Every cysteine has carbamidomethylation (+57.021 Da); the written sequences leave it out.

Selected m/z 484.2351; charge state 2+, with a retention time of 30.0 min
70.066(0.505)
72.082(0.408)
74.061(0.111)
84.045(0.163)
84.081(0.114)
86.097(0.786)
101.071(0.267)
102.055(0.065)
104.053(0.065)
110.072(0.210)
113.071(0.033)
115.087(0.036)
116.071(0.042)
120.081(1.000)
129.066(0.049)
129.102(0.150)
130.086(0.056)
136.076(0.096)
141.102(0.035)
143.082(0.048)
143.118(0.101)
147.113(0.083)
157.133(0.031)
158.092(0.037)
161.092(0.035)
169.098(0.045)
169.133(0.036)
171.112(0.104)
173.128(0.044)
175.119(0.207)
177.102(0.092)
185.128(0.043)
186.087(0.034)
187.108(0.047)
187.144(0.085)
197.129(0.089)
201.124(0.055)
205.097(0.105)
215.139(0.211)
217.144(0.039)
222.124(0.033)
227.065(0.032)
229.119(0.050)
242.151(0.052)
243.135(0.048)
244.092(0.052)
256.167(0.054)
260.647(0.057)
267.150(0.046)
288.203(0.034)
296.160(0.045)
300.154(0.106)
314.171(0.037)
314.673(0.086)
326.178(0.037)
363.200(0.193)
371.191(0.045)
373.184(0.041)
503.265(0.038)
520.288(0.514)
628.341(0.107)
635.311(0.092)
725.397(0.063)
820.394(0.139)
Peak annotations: 175.119 [y1 +R]; 520.288 [y4 +PTF]; 260.647 [y4(2+)]; 635.311 [y5 +D]; 820.394 [y7 +GQ]; 205.097 [b2 +FG]; 158.092 [y1-NH3]; 503.265 [y4-NH3]; 373.184 [y6-H2O(2+)]; 177.102 [a2]; 70.066 [immonium P]; 74.061 [immonium T]; 84.045 [immonium Q-NH3]; 101.071 [immonium Q]; 120.081 [immonium F]
Shortlist:
1) FGQDPTFR (confident)
PTMs: none; Precursor mass error: -0.3 ppm; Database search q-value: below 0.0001; Source protein: Non-ribosomal peptide synthetase/polyketide synthase (MXAN_3779, Q1D5W2); Species: Myxococcus xanthus; Precursor neutral mass: 966.456 Da; Residues the ladder does not order: P5-F7

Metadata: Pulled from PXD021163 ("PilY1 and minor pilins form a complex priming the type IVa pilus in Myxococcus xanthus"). Source organism: Myxococcus xanthus DK 1622. Sample details: strain: DK1622 derivative. enzyme=trypsin. Tandem mass spectra were obtained on Q Exactive.